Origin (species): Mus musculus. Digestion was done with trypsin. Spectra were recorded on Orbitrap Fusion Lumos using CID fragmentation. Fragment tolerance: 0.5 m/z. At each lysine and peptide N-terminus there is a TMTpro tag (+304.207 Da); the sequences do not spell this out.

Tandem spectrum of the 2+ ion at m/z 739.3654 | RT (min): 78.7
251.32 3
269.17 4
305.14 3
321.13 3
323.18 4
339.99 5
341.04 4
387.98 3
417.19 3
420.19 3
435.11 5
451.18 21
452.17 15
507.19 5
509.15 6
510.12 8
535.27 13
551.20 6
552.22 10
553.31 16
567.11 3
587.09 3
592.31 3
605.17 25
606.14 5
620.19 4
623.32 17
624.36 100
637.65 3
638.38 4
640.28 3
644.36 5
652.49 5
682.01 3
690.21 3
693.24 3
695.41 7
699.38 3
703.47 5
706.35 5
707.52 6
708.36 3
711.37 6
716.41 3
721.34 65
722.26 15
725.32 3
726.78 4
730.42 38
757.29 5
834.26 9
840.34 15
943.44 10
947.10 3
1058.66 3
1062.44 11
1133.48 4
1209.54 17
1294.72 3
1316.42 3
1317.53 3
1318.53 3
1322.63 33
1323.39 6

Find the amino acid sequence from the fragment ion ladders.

Precursor m/z 739.3654, charge 2+, neutral mass 1476.716 Da.

Stepping through the y ions from the C-terminus, beginning from water plus a proton (19.018):
y2 269.17: +250.15 = perhaps C + F, or C + M(+15.99), or H + L/I, or S + Y (order unknown)
y? 644.36: +375.19 = an unassigned stretch
y? 757.29: +112.93 = L/I
y? 943.44: +186.15 = perhaps W, or A + D, or E + G, or S + V (order unknown)
Last y ion to whole peptide (MH+): 534.28 = perhaps D + D, or E + T, or M + V, after taking off the terminal +304.21 (order unknown)

b series, read from the N-terminus, starting from a proton (1.007):
b1 420.19: +419.18 = D with the terminal +304.21
b2 535.27: +115.08 = D
b3 592.31: +57.04 = G
b4 721.34: +129.03 = E
b5 834.26: +112.92 = L/I
b? 1062.44: +228.18 = perhaps D + L/I, or E + V, or M + P, or N + N (order unknown)
b? 1209.54: +147.10 = F
b? 1322.63: +113.09 = L/I
Difference between MH+ less water and the last b ion: 137.08 = H

So far the sequence reads DDGEL<gap 228.18>FLH, with masses in place of the unread parts. Read L as L or I.

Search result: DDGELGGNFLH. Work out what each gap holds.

228.18 = GGN (calculated 228.086)
The peptide's calculated mass is 1476.717 Da.

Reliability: almost certain, 99%
Assignments: 721.34 b4, 730.42 p-H2O^2, 1322.63 b10, 1209.54 b9, 722.26 b4 isotope, 535.27 b2, 1062.44 b8, 943.44 y9, 834.26 b5, 507.19 a2, 644.36 y6, 757.29 y7, 269.17 y2, 592.31 b3, 693.24 a4, 420.19 b1